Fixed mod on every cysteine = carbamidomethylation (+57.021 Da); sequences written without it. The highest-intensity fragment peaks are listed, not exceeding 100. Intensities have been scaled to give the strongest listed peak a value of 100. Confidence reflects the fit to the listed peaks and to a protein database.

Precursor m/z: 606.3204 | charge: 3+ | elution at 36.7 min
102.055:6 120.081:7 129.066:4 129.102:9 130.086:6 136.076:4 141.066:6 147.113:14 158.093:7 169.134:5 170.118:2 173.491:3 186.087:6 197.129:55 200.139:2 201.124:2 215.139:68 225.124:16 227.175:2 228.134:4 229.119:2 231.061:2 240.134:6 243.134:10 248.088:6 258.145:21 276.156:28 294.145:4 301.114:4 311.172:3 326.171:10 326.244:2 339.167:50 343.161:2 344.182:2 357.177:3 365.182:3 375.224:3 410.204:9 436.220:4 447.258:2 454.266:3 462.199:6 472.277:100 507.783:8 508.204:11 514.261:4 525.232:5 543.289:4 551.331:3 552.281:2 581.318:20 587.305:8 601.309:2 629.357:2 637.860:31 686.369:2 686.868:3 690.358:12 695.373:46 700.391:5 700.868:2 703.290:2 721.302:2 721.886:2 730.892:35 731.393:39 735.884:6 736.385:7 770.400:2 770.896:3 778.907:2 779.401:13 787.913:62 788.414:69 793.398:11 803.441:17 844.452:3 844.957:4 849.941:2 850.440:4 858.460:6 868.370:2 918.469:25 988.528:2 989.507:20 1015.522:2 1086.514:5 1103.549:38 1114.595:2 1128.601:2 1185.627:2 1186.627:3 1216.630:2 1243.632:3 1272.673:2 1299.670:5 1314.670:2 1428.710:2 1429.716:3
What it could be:
  ELNADLFRGTLDPVEK: near certain, 99%
Modified residues: none | Chemical formula: C80H129N21O27 | Theoretical neutral mass: 1815.9367 Da | Bond coverage: 14 of 15 | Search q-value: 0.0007 | Protein match: Heat shock cognate 71 kDa protein (HSPA8, P11142) | Location: 304-319 | Taxon: Homo sapiens | Specificity: one end was not made by the enzyme
Ions assigned:
mz,ion
147.113,y1+
276.156,y2+
375.224,y3+
472.277,y4+
587.305,y5+
700.391,y6+
858.460,y8+
507.783,y9++
581.318,y10++
637.860,y11++
695.373,y12++
730.892,y13++
787.913,y14++
844.452,y15++
243.134,b2+
357.177,b3+
129.102,y1-H2O+
130.086,y1-NH3+
258.145,y2-H2O+
454.266,y4-H2O+
686.369,y12-H2O++
721.886,y13-H2O++
778.907,y14-H2O++
779.401,y14-NH3++
225.124,b2-H2O+
339.167,b3-H2O+
410.204,b4-H2O+
525.232,b5-H2O+
102.055,a1+
215.139,a2+
158.093,int. NA-CO
169.134,int. PV-CO
186.087,int. NA
197.129,int. PV
200.139,int. LN-CO
201.124,int. DL-CO
228.134,int. LN
229.119,int. DL
301.114,int. NAD
326.171,int. LDP
120.081,F immonium
686.868,y12-H2O++ isotope
731.393,y13++ isotope
788.414,y14++ isotope
844.957,y15++ isotope

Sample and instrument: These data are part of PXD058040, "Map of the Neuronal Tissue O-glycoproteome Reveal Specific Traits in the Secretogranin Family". Sample organism: Homo sapiens. Sample conditions: strain: SH-SY5Y; material: conditioned culture medium (secretome); genotype: wild type; medium: serum-free RPMI. Digest: trypsin. Acquisition: HCD on Orbitrap Fusion.